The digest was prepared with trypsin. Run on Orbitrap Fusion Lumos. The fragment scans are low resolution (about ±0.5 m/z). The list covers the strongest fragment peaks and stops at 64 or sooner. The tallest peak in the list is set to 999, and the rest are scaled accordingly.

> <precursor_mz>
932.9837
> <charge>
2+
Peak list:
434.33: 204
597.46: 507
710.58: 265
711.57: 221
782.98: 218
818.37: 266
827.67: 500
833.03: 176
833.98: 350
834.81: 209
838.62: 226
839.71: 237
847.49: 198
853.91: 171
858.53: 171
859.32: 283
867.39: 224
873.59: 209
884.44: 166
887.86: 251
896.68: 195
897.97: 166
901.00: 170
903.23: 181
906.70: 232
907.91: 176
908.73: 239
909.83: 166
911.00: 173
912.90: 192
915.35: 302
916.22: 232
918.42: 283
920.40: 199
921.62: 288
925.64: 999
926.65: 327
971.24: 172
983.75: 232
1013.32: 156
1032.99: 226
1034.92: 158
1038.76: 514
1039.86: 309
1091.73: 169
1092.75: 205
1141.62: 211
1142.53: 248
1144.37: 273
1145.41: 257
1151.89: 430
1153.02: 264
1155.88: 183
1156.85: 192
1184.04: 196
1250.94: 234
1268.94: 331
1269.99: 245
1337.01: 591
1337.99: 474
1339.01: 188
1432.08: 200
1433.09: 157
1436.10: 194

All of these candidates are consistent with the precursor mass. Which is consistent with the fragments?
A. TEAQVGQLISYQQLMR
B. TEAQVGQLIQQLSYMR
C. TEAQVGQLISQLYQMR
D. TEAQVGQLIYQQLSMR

C, sequence TEAQVGQLISQLYQMR. How many b and y ions match? 8 for A, 7 for B, 14 for C and 7 for D.

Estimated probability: 0.99
Peaks accounted for:
| m/z | ion |
|---|---|
| 434.33 | y3 |
| 597.46 | y4 |
| 710.58 | y5 |
| 838.62 | y6 |
| 925.64 | y7 |
| 1038.76 | y8 |
| 1151.89 | y9 |
| 1337.01 | y11 |
| 1436.10 | y12 |
| 818.37 | y14++ |
| 827.67 | b8 |
| 1155.88 | b11 |
| 1268.94 | b12 |
| 1432.08 | b13 |
| 1250.94 | b12-H2O |
| 926.65 | y7 M+1 |
| 1039.86 | y8 M+1 |
| 1153.02 | y9 M+1 |
| 1269.99 | b12 M+1 |
| 1337.99 | y11 M+1 |
| 1433.09 | b13 M+1 |